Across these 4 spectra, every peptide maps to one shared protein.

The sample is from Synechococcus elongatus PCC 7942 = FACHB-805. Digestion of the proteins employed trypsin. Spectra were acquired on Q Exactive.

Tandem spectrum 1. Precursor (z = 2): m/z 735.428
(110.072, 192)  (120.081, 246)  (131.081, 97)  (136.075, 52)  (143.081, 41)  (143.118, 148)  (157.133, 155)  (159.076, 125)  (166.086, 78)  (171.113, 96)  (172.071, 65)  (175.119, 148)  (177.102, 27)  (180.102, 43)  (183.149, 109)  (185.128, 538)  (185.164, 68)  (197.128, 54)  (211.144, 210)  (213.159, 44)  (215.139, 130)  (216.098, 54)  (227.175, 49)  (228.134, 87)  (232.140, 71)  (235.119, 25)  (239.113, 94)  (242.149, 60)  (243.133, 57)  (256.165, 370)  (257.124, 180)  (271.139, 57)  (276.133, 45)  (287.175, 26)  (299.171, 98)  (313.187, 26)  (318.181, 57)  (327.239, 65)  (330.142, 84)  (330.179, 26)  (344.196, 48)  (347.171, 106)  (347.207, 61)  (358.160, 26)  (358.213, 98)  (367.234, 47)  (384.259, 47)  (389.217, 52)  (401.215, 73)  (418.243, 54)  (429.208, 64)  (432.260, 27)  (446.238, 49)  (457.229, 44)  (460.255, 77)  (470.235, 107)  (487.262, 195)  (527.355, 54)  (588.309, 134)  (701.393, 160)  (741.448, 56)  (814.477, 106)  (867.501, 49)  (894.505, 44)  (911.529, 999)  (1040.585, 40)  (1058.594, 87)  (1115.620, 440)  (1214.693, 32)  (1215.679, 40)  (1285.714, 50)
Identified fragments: 120.081 (immonium F), 143.081 (internal AA), 143.118 (internal AV-28), 157.133 (a(2)), 171.113 (internal AV), 175.119 (y(1)), 183.149 (internal PL-28), 185.128 (b(2)), 197.128 (internal IT-18), 211.144 (internal PL), 215.139 (internal IT), 216.098 (internal SQ), 227.175 (internal LI), 228.134 (internal AVG), 242.149 (internal AAV), 256.165 (b(3)), 299.171 (internal AAVG), 358.213 (internal FPL), 401.215 (internal VGFP), 470.235 (y(4)-17), 487.262 (y(4)), 588.309 (y(5)), 701.393 (y(6)), 814.477 (y(7)), 894.505 (y(8)-17), 911.529 (y(8)), 1040.585 (y(9)-18), 1058.594 (y(9)), 1115.620 (y(10)), 1214.693 (y(11)), 1285.714 (y(12))
Ranking:
* IAAVGFPLITPSQR (99%)

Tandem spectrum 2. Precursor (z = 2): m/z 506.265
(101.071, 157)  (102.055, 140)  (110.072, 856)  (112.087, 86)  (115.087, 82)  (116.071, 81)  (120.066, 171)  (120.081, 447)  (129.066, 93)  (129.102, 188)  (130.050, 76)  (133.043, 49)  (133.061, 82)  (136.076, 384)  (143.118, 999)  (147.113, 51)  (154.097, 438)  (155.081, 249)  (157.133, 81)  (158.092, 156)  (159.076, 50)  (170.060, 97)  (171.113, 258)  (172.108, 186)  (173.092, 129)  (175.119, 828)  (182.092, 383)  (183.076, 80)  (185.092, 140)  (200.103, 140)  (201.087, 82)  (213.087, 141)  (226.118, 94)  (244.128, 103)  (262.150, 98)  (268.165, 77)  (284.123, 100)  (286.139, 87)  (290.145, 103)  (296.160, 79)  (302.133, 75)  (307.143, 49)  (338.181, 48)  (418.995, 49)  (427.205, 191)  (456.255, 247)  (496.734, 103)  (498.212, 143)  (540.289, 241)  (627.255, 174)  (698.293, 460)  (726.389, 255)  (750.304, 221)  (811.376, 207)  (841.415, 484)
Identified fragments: 110.072 (immonium H), 112.087 (immonium R-17), 143.118 (a(2)), 158.092 (y(1)-17), 171.113 (b(2)), 175.119 (y(1)), 284.123 (internal VDS-18), 286.139 (b(3)), 290.145 (y(2)), 302.133 (internal VDS), 427.205 (y(3)), 540.289 (y(4)), 726.389 (y(6)), 841.415 (y(7))
Ranking:
* AVDSVLHDR (99%)

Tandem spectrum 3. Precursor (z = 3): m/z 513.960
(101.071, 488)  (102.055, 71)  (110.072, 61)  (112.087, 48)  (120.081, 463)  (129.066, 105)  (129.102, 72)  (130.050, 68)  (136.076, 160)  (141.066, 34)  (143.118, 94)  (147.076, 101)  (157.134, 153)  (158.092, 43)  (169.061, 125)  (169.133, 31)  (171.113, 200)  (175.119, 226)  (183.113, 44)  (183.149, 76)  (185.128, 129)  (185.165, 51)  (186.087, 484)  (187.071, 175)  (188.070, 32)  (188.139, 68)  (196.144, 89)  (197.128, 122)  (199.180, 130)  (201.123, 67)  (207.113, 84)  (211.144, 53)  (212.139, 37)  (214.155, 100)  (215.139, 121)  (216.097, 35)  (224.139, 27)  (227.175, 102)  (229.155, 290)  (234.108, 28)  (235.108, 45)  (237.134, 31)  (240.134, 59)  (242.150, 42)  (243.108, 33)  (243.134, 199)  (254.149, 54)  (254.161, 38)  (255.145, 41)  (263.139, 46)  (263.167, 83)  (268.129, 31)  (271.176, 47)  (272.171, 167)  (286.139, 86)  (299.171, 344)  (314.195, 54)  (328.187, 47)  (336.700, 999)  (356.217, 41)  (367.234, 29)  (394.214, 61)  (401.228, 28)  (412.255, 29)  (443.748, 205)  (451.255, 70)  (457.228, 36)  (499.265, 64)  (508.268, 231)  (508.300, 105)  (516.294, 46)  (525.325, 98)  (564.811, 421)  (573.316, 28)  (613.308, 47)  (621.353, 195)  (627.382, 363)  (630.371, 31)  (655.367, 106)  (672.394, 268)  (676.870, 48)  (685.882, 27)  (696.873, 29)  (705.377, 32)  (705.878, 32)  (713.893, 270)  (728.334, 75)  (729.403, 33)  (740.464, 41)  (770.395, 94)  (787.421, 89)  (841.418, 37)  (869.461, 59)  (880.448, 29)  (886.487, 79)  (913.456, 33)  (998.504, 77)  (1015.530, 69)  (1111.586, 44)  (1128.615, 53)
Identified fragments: 101.071 (immonium Q), 102.055 (immonium E), 112.087 (immonium R-17), 120.081 (immonium F), 143.118 (a(2)), 158.092 (y(1)-17), 171.113 (b(2)), 175.119 (y(1)), 186.087 (internal GQ), 199.180 (internal IL-28), 214.155 (internal QI-28), 215.139 (internal LE-28), 227.175 (internal IL), 242.150 (internal QI), 243.134 (internal LE), 254.161 (y(2)-18), 255.145 (y(2)-17), 263.167 (y(4)^2+), 271.176 (a(3)), 272.171 (y(2)), 299.171 (b(3)), 328.187 (y(5)-17^2+), 336.700 (y(5)^2+), 356.217 (internal ILE), 394.214 (y(6)^2+), 401.228 (internal FPR), 412.255 (b(4)), 443.748 (y(7)^2+), 457.228 (internal LEVD), 499.265 (y(8)-18^2+), 508.268 (y(8)^2+), 508.300 (y(4)-17), 525.325 (y(4)), 564.811 (y(9)^2+), 621.353 (y(10)^2+), 655.367 (y(5)-17), 672.394 (y(5)), 676.870 (y(11)-17^2+), 705.377 (y(12)-17^2+), 705.878 (y(12)-17^2+ M+1), 713.893 (y(12)^2+), 770.395 (y(6)-17), 787.421 (y(6)), 869.461 (y(7)-17), 886.487 (y(7)), 1111.586 (y(9)-17), 1128.615 (y(9))
Ranking:
* IGQILEVDFPRPR (99%)

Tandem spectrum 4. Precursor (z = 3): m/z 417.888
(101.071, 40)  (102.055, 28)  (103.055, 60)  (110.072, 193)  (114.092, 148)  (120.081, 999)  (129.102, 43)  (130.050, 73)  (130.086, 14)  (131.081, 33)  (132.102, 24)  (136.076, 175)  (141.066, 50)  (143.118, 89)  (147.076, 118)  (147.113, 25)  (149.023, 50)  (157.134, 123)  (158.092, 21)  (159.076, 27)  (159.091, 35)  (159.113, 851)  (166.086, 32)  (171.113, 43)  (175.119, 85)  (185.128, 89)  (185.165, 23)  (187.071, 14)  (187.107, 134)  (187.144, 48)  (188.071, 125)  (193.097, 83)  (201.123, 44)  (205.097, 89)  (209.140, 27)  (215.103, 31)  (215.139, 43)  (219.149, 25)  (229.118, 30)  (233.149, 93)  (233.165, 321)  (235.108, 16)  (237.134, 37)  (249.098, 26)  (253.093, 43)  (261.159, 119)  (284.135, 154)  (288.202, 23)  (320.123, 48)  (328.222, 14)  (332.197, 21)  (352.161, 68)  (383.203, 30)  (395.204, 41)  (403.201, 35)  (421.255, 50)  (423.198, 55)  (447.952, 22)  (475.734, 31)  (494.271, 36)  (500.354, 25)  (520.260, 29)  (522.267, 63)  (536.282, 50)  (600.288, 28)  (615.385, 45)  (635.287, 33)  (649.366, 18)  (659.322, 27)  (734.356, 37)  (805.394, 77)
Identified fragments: 101.071 (immonium Q), 110.072 (immonium H), 120.081 (immonium F), 130.050 (y(1)-17), 143.118 (internal AV-28), 147.076 (y(1)), 157.134 (internal LA-28), 159.113 (a(2)), 171.113 (internal AV), 185.128 (internal LA), 187.107 (b(2)), 209.140 (internal HV-28), 215.103 (internal VD), 233.165 (internal FL-28), 237.134 (internal HV), 253.093 (internal DH), 261.159 (internal FL), 284.135 (y(2)), 332.197 (internal FLA), 352.161 (internal VDH), 383.203 (y(3)), 403.201 (y(7)^2+), 423.198 (internal AVDH), 520.260 (y(4)), 635.287 (y(5)), 734.356 (y(6)), 805.394 (y(7))
Ranking:
* SVFLAVDHVHQ (99%)

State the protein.
Nitrate import ATP-binding protein NrtC (nrtC, P38045).

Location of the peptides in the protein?
SVFLAVDHVHQ (2-12), AVDSVLHDR (102-110), IGQILEVDFPRPR (220-232), IAAVGFPLITPSQR (607-620).

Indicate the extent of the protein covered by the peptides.
The coverage comes to 47 of 659 residues, or 7%.